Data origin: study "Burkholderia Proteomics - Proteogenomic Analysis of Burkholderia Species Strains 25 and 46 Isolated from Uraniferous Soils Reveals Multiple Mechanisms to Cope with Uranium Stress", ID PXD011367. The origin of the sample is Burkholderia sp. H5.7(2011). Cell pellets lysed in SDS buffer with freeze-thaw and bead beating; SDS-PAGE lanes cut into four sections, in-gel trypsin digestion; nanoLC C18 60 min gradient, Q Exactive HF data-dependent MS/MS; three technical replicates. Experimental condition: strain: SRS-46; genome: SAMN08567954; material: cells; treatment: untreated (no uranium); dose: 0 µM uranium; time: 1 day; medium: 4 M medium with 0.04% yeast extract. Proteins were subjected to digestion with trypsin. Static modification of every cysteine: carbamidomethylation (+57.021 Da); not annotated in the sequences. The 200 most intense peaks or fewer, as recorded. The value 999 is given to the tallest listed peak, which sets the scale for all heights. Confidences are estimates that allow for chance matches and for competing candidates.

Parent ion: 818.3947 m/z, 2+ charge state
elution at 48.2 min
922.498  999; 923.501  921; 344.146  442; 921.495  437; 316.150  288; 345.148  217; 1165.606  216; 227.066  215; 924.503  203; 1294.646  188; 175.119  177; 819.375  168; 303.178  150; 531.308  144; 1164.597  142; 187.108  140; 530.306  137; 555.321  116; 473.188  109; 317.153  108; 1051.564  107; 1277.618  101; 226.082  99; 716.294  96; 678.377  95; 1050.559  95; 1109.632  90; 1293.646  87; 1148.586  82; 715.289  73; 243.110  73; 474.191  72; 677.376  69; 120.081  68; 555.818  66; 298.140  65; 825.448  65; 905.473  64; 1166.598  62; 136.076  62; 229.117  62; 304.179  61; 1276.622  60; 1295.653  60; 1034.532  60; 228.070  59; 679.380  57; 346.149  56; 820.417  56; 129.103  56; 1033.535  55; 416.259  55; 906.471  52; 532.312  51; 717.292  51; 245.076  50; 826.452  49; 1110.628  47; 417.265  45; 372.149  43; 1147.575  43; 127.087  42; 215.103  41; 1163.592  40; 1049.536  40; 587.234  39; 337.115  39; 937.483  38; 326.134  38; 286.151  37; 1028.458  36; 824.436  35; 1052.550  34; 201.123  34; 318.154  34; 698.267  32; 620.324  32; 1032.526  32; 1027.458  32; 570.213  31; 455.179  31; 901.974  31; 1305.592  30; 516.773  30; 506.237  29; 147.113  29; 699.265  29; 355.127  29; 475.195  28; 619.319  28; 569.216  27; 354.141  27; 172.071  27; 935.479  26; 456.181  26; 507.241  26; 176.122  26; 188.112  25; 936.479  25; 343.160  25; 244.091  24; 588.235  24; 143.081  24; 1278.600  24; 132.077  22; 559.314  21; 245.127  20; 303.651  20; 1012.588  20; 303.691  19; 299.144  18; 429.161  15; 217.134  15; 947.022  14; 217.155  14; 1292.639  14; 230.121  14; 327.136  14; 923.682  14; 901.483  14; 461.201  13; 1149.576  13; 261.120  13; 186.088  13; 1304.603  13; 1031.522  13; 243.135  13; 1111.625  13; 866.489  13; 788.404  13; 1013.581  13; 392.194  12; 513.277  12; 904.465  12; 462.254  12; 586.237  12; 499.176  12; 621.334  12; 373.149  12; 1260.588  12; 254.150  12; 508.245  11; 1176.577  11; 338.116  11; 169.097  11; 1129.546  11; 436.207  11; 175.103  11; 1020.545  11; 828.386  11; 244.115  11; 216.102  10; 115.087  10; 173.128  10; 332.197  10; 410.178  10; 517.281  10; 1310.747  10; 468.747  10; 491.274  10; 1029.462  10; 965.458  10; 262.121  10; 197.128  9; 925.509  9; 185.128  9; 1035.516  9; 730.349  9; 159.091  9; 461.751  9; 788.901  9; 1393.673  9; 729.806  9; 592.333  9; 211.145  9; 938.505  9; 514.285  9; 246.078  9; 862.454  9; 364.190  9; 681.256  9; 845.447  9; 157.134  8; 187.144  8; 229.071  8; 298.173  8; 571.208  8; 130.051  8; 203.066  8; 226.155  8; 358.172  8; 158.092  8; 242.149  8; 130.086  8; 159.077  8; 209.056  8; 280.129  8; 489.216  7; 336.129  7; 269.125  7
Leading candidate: [Acetyl]-SDVENQPFFNIQR, probability 99%
PTMs: acetylation on the N-terminus
Elemental formula: C72H106N20O24
Monoisotopic mass: 1634.7689 Da
Precursor error: +3.6 ppm
Share of listed intensity explained: 33%
Cleavages seen: 12 of 12
Order not shown by the fragments: none
What each peak is: {"120.081": "imm. F", "130.051": "b1", "158.092": "y1-NH3", "175.119": "y1", "176.122": "y1 13C", "227.066": "b2-H2O", "228.070": "b2-H2O 13C", "229.071": "b2-H2O 13C2", "245.076": "b2", "246.078": "b2 13C", "286.151": "y2-NH3", "303.178": "y2", "304.179": "y2 13C", "316.150": "a3", "317.153": "a3 13C", "318.154": "a3 13C2", "326.134": "b3-H2O", "327.136": "b3-H2O 13C", "343.160": "VEN internal", "344.146": "b3", "345.148": "b3 13C", "346.149": "b3 13C2", "354.141": "ENQ-H2O internal", "372.149": "ENQ internal", "416.259": "y3", "455.179": "b4-H2O", "473.188": "b4", "474.191": "b4 13C", "475.195": "b4 13C2", "506.237": "PFFN internal", "513.277": "y4-NH3", "516.773": "y8-NH3++", "530.306": "y4", "569.216": "b5-H2O", "587.234": "b5", "588.235": "b5 13C", "677.376": "y5", "698.267": "b6-NH3", "699.265": "b6-NH3 13C", "715.289": "b6", "824.436": "y6", "904.465": "y7-NH3", "921.495": "y7", "1032.526": "y8-NH3", "1163.592": "y9", "1292.639": "y10"}